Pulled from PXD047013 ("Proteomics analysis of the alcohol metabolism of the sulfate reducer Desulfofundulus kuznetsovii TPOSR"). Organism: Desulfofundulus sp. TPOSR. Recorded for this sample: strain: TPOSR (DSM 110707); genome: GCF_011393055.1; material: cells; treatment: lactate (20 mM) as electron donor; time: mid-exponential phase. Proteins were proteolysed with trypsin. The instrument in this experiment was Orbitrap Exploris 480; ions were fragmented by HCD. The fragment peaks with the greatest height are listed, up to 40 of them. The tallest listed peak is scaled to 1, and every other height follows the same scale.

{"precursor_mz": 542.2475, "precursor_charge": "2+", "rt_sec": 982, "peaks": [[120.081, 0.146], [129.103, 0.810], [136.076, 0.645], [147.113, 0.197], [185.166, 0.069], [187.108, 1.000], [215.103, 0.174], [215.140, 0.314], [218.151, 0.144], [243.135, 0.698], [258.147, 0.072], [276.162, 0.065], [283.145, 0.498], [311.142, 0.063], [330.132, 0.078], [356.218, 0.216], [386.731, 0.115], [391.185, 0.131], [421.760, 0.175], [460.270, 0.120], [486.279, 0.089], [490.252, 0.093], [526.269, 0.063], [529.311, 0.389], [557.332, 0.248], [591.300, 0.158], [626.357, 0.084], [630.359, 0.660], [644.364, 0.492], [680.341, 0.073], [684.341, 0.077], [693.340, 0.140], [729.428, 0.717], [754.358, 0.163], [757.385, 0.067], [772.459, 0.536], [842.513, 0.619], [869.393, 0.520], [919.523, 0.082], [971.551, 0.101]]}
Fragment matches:
147.113  y(1)
391.185  y(3)
490.252  y(4)
591.300  y(5)
754.358  y(6)
869.393  y(7)
215.103  b(2)
330.132  b(3)
129.103  y(1)-H2O
258.147  y(2)-H2O
187.108  a(2)
136.076  Imm-Y
First choice: DVDYTVDEK [0.99]
Theoretical neutral mass: 1082.4768 Da
Precursor error: +3.4 ppm
Cleavages seen: 6 of 8
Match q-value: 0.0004
Probably mixed in: YFKSPEIAK/2 at m/z 541.80, with y(2) 218.151, b(2) 311.142, b(4) 526.269, y(5) 557.332, y(6) 644.364, y(7) 772.459, y(8) 919.523